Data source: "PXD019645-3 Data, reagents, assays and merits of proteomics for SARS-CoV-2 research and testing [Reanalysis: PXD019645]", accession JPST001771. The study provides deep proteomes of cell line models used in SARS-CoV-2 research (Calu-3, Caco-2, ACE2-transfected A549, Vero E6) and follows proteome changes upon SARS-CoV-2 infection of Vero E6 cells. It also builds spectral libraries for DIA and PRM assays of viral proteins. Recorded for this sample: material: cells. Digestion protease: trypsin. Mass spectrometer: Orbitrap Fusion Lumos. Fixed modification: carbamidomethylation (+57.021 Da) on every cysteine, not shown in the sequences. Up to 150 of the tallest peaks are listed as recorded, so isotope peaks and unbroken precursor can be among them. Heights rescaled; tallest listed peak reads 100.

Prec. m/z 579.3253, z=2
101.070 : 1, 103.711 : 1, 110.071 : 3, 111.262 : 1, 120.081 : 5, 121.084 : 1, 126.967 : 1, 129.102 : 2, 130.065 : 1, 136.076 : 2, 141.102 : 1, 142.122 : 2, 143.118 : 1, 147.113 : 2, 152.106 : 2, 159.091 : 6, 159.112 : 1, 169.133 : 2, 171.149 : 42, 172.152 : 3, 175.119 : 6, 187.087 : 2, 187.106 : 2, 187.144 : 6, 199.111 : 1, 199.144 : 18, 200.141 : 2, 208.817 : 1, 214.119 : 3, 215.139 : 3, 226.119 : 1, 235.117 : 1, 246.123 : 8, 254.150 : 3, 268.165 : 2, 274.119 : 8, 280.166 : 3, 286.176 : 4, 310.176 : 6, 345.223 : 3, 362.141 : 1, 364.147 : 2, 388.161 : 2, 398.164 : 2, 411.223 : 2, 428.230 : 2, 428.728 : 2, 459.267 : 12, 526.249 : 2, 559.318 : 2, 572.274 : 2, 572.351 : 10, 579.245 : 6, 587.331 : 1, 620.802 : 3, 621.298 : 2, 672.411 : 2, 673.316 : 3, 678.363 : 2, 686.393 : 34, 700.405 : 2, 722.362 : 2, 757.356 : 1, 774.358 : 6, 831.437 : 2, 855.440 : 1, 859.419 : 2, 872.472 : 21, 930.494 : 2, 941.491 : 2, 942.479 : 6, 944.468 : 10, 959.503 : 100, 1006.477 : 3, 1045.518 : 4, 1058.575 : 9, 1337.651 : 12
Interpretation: VVSWNINGIR [very high]
Calculated monoisotopic mass: 1156.6353 Da; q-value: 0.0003; Residues the ladder does not order: G8-I9
Identified fragments:
imm(W): 159.091
int VS-CO: 159.112
a2: 171.149
a2+i: 172.152
y1: 175.119
int VS: 187.106
b2: 199.144
int SW-CO: 246.123
b3-H2O: 268.165
int SW: 274.119
b3: 286.176
y3: 345.223
int SWN: 388.161
y7-NH3(2+): 428.230
y7-NH3(2+)+i: 428.728
y4: 459.267
y5: 572.351
y6: 686.393
y7-NH3: 855.440
y7: 872.472
y8-H2O: 941.491
y8-NH3: 942.479
y8: 959.503
y9: 1058.575